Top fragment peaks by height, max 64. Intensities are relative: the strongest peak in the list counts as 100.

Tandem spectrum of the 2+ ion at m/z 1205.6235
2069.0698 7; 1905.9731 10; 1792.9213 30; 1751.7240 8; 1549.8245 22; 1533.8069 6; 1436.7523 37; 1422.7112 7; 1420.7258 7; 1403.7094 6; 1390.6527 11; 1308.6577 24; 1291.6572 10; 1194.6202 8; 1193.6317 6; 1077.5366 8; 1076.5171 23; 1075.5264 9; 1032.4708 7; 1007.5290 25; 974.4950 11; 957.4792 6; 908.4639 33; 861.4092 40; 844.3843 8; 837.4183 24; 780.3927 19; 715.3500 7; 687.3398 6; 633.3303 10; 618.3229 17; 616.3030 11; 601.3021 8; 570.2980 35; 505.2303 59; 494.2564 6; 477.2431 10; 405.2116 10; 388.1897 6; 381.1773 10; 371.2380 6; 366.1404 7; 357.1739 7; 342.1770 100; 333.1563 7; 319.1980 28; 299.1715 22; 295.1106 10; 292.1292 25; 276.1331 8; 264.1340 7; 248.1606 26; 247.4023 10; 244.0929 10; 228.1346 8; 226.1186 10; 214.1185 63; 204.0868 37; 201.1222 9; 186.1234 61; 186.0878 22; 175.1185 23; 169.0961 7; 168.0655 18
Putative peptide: [Carbamidomethyl]-GVQYLNEIKDSVVAGFQWATK
Conf.: moderate
Matched peaks:
2069.0698 7 = y18; 1905.9731 10 = b17; 1792.9213 30 = y16; 1751.7240 8 = unknown; 1549.8245 22 = y14; 1533.8069 6 = unknown; 1436.7523 37 = y13; 1422.7112 7 = unknown; 1420.7258 7 = unknown; 1403.7094 6 = b12; 1390.6527 11 = unknown; 1308.6577 24 = y12; 1291.6572 10 = unknown; 1194.6202 8 = unknown; 1193.6317 6 = y11; 1077.5366 8 = unknown; 1076.5171 23 = unknown; 1075.5264 9 = unknown; 1032.4708 7 = unknown; 1007.5290 25 = y9; 974.4950 11 = b8; 957.4792 6 = unknown; 908.4639 33 = y8; 861.4092 40 = b7; 844.3843 8 = b7-NH3; 837.4183 24 = y7; 780.3927 19 = unknown; 715.3500 7 = unknown; 687.3398 6 = unknown; 633.3303 10 = y5; 618.3229 17 = b5; 616.3030 11 = y5-NH3; 601.3021 8 = b5-NH3; 570.2980 35 = unknown; 505.2303 59 = unknown; 494.2564 6 = unknown; 477.2431 10 = unknown; 405.2116 10 = internal QYL; 388.1897 6 = unknown; 381.1773 10 = unknown; 371.2380 6 = unknown; 366.1404 7 = unknown; 357.1739 7 = internal LNE; 342.1770 100 = b3; 333.1563 7 = internal GFQ; 319.1980 28 = y3; 299.1715 22 = unknown; 295.1106 10 = unknown; 292.1292 25 = internal QY; 276.1331 8 = internal FQ; 264.1340 7 = internal QY-CO; 248.1606 26 = y2; 247.4023 10 = unknown; 244.0929 10 = internal NE; 228.1346 8 = internal VQ; 226.1186 10 = unknown; 214.1185 63 = b2; 204.0868 37 = unknown; 201.1222 9 = unknown; 186.1234 61 = a2; 186.0878 22 = unknown; 175.1185 23 = unknown; 169.0961 7 = unknown; 168.0655 18 = unknown

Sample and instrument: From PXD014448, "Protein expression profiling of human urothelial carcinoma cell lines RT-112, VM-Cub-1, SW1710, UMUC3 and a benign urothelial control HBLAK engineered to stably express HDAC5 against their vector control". Sample organism: Homo sapiens. Sample details: strain: SW1710; material: cultured cells; genotype: HDAC5 overexpression (lentiviral); health: urothelial carcinoma; medium: DMEM GlutaMAX with 10% fetal calf serum. Digested with trypsin. The measurements used Q Exactive as the mass spectrometer and HCD for fragmentation.